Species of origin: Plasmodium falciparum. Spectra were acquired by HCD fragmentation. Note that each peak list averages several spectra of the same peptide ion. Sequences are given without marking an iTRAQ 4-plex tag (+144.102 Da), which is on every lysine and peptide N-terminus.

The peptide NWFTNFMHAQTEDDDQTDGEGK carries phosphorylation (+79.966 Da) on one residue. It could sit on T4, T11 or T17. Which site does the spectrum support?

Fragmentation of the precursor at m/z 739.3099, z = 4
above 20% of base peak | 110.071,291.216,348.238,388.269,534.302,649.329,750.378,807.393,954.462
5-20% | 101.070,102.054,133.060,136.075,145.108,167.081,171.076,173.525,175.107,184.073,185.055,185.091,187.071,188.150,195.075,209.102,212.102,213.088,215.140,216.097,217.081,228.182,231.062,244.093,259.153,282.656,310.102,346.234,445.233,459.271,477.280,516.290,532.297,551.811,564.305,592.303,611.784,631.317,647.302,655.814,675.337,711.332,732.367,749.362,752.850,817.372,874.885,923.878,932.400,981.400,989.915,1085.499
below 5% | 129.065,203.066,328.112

The site is T11, and the peptide is written NWFTNFMHAQT[+79.9663]EDDDQTDGEGK. It is T11, and not T17, that fits y6 at 750.378 and b13++ at 923.878. b8++ at 611.784, b5 at 807.393 and b6 at 954.462: consistent with T11, not with T4.

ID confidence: 0.99
Fragment assignments: 101.070: Imm-Q; 102.054: Imm-E; 110.071: Imm-H; 145.108: cleaved tag; 187.071: internal-GE; 203.066: internal-DD-CO; 209.102: internal-HA; 216.097: internal-TN; 217.081: internal-TD; 231.062: internal-DD; 244.093: internal-DQ; 259.153: b1; 291.216: y1; 348.238: y2; 445.233: b2; 459.271: y3-H2O; 477.280: y3; 516.290: y4-H2O; 534.302: y4; 564.305: a3; 592.303: b3; 611.784: b8++; 631.317: y5-H2O; 647.302: b9++; 649.329: y5; 675.337: b4-H2O; 711.332: b10++; 732.367: y6-H2O; 750.378: y6; 752.850: b11-H3PO4++; 807.393: b5; 817.372: b12-H3PO4++; 874.885: b13-H3PO4++; 923.878: b13++; 932.400: b14-H3PO4++; 954.462: b6; 989.915: b15-H3PO4++; 1085.499: b7